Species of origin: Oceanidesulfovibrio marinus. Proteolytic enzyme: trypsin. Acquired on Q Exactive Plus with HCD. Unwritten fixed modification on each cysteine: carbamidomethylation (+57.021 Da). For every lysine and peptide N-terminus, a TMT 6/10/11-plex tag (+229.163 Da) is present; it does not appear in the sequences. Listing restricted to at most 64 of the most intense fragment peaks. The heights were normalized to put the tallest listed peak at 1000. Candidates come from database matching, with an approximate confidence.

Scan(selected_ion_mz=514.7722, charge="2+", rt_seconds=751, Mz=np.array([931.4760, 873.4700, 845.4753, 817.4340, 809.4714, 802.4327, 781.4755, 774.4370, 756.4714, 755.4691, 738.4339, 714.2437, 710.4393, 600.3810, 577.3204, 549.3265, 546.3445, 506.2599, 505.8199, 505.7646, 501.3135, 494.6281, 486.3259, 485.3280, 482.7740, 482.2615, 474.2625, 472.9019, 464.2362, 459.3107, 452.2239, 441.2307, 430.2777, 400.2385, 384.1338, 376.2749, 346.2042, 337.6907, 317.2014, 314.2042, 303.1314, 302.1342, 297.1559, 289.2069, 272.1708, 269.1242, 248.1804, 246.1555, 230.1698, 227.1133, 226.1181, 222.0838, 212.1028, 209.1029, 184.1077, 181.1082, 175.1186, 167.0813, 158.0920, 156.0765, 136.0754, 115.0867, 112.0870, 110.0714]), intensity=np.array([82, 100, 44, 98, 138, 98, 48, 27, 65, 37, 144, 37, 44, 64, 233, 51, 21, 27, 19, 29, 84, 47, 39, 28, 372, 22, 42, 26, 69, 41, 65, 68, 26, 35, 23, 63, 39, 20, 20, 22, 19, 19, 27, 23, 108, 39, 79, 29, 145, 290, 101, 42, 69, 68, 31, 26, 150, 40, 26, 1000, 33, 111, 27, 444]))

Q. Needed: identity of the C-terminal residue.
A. Histidine (H)

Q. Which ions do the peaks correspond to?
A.
110.0714: imm. H
156.0765: y1
209.1029: y2-H2O
226.1181: internal PQ
227.1133: y2
230.1698: whole tag
289.2069: a1
297.1559: internal PQA
317.2014: b1
400.2385: b2-CH4SO
452.2239: y4
464.2362: b2
482.7740: parent-CH4SO(2+)
505.7646: parent-H2O(2+)
506.2599: parent-NH3(2+)
549.3265: a3
577.3204: b3
738.4339: b5-CH4SO
774.4370: a5
802.4327: b5
809.4714: b6-CH4SO
845.4753: a6
873.4700: b6

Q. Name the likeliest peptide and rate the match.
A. SM[Oxidation]LPQAH
Match confidence: fairly confident